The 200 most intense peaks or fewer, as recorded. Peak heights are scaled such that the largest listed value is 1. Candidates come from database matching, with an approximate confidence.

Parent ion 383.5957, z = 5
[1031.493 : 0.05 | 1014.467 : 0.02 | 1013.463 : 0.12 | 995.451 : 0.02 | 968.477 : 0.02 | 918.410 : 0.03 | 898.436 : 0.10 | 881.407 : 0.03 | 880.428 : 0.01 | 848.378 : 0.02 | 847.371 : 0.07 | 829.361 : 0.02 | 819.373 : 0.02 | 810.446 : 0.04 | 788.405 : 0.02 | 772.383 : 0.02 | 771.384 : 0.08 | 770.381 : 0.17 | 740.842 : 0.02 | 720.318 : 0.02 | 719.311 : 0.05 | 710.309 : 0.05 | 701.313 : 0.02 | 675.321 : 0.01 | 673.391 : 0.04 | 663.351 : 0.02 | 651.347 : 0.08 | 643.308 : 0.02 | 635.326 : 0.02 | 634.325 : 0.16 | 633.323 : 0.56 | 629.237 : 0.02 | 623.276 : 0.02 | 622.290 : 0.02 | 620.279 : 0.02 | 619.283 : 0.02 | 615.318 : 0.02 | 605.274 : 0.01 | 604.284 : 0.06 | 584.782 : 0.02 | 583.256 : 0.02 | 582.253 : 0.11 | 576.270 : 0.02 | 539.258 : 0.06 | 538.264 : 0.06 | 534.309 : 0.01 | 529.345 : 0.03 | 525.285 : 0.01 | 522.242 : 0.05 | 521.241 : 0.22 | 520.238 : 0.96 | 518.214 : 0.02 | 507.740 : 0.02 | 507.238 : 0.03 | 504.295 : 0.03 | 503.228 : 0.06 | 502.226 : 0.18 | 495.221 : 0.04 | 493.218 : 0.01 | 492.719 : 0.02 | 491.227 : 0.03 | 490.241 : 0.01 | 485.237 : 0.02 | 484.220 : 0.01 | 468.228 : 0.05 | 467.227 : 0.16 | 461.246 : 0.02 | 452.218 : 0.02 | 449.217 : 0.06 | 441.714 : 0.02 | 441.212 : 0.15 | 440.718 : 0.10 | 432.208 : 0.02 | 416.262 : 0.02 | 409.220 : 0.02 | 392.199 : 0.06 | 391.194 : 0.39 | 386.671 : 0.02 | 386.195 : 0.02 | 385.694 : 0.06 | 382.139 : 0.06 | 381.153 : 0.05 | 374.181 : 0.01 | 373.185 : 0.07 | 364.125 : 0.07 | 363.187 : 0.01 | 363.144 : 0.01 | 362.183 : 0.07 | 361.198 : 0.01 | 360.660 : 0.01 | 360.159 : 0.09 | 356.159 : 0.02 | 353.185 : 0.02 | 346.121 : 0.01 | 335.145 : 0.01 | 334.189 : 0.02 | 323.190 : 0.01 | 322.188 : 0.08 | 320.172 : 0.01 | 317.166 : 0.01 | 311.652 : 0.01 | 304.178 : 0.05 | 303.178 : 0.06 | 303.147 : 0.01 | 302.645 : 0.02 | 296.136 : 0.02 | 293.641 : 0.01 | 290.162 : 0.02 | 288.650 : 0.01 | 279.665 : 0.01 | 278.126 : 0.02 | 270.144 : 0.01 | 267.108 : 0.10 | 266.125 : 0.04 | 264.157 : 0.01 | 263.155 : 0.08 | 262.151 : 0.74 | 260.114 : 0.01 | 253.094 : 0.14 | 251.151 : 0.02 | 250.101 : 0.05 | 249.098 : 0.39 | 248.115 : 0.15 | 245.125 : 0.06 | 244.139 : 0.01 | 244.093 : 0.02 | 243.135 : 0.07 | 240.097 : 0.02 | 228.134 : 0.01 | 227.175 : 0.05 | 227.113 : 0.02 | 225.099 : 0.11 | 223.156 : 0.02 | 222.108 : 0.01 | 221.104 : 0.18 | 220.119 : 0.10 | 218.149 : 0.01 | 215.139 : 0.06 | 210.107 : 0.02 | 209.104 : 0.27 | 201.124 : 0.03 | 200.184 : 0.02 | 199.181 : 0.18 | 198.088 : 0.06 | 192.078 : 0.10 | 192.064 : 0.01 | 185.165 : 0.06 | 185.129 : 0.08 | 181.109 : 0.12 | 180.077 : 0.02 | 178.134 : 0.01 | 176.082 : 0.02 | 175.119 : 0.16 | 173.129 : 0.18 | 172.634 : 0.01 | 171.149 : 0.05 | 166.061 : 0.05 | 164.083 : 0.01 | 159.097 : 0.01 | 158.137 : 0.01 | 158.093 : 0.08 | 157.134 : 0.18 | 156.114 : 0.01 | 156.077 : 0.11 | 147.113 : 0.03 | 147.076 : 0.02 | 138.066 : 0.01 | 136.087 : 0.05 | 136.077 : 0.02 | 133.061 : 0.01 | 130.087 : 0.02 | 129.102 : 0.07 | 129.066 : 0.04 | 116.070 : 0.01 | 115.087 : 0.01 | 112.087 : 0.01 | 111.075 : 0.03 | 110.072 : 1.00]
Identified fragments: {"175.119": "y1", "262.151": "y2", "391.194": "y3", "520.238": "y4", "633.323": "y5", "317.166": "y5++", "770.381": "y6", "385.694": "y6++", "898.436": "y7", "1013.463": "y8", "507.238": "y8++", "227.175": "b2", "158.093": "y1-NH3", "244.139": "y2-H2O", "245.125": "y2-NH3", "373.185": "y3-H2O", "502.226": "y4-H2O", "880.428": "y7-H2O", "881.407": "y7-NH3", "440.718": "y7-H2O++", "441.212": "y7-NH3++", "995.451": "y8-H2O", "504.295": "b5-H2O", "199.181": "a2", "157.134": "int. LA-CO", "173.129": "int. SI-CO", "181.109": "int. AH-CO", "185.129": "int. LA", "201.124": "int. SI", "209.104": "int. AH", "215.139": "int. IE-CO", "223.156": "int. HI-CO", "225.099": "int. HS", "243.135": "int. IE", "244.093": "int. N[Deamidated]Q", "249.098": "int. EH-H2O", "251.151": "int. HI", "253.094": "int. HN[Deamidated]", "266.125": "int. QH", "267.108": "int. EH", "278.126": "int. AHS-H2O", "296.136": "int. AHS", "322.188": "int. LAH", "364.125": "int. EHN[Deamidated]-H2O", "381.153": "int. HN[Deamidated]Q", "382.139": "int. EHN[Deamidated]", "409.220": "int. LAHS", "467.227": "int. HSIE", "495.221": "int. IEHN[Deamidated]", "518.214": "int. HN[Deamidated]QH", "110.072": "imm. H", "112.087": "imm. R-NH3", "111.075": "imm. H iso1", "158.137": "int. LA-CO iso1", "159.097": "y1-NH3 iso1", "200.184": "a2 iso1", "210.107": "int. AH iso1", "250.101": "int. EH-H2O iso1", "263.155": "y2 iso1", "264.157": "y2 iso2", "323.190": "int. LAH iso1", "386.195": "y6++ iso1", "392.199": "y3 iso1", "441.714": "y7-NH3++ iso1", "468.228": "int. HSIE iso1", "503.228": "y4-H2O iso1", "507.740": "y8++ iso1", "521.241": "y4 iso1", "522.242": "y4 iso2", "634.325": "y5 iso1", "635.326": "y5 iso2", "771.384": "y6 iso1", "772.383": "y6 iso2", "1014.467": "y8 iso1"}
First choice: ILAHSIEHN[Deamidated]QHIEESR
Confidence: high, 90%
Competing matches: ILAHSIEHNQ[Deamidated]HIEESR (very low, 10%)
These differ only in where the modification sits.
Modified residues: deamidation on N9
Error: +1.6 ppm
Intensity explained: 73%
Source protein: Protein Smaug homolog 1 (SAMD4A, Q9UPU9)
Order not fixed by the main ion series: A3-H8

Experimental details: Source organism: Homo sapiens. Protease used: trypsin. Fragmentation method: HCD.